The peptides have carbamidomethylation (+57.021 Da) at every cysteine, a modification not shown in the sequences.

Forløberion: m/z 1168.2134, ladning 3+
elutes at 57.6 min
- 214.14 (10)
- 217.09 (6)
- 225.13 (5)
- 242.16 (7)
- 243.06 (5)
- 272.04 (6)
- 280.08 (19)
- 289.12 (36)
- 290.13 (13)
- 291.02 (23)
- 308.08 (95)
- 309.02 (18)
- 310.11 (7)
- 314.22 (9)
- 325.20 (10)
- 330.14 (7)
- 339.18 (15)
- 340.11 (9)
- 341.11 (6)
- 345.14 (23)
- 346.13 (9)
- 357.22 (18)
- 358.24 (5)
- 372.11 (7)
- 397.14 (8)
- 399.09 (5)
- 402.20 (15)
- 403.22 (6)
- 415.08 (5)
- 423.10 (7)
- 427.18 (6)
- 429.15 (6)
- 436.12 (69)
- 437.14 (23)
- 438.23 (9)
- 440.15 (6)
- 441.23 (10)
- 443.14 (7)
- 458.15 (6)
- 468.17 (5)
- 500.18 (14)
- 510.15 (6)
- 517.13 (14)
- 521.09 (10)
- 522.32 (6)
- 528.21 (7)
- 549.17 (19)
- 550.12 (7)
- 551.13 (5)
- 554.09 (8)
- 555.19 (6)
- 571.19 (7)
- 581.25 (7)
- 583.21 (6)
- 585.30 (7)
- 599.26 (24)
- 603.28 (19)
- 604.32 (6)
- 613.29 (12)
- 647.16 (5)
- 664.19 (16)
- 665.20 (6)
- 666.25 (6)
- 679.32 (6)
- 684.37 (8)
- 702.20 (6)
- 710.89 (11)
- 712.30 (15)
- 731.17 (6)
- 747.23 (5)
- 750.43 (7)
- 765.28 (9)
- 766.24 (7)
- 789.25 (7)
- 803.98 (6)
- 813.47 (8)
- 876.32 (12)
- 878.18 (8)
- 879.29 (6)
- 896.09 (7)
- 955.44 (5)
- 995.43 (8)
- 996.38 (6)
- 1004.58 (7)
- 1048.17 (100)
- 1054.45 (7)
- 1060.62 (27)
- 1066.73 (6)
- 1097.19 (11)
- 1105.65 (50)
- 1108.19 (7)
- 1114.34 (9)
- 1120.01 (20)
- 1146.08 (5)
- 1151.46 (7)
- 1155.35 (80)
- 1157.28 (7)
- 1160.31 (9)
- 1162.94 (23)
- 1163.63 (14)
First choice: FCQLDTMVTVVDANRFWHDYQSGESLLDR
Estimated probability: 99%
Mods: only the fixed ones | Chemical formula: C153H228N42O49S2 | Share of listed intensity explained: 27% | Order not shown by the fragments: F1-C2, M7-V8, T9-Y20, Q21-E24, S25-L27, D28-R29
Peak annotations: 272.04 y2-H2O, 280.08 a2, 290.13 y2, 308.08 b2, 436.12 b3, 437.14 b3 13C, 549.17 b4, 550.12 b4 13C, 585.30 y5-H2O, 603.28 y5, 604.32 y5 13C, 647.16 b5-NH3, 664.19 b5, 665.20 b5 13C, 747.23 b6-H2O, 765.28 b6, 876.32 y8 or b15 2+, 995.43 b8, 996.38 b8 13C, 1004.58 y9

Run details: The specimen is from Bacillus subtilis subsp. subtilis NCIB 3610 = ATCC 6051 = DSM 10. Recorded for this sample: strain: NCIB 3610; material: pellicle biofilm cells; time: 32 h. The peptides come from proteins digested with trypsin. These are HCD spectra. Fragments were measured at unit resolution, so match them within 0.5 m/z.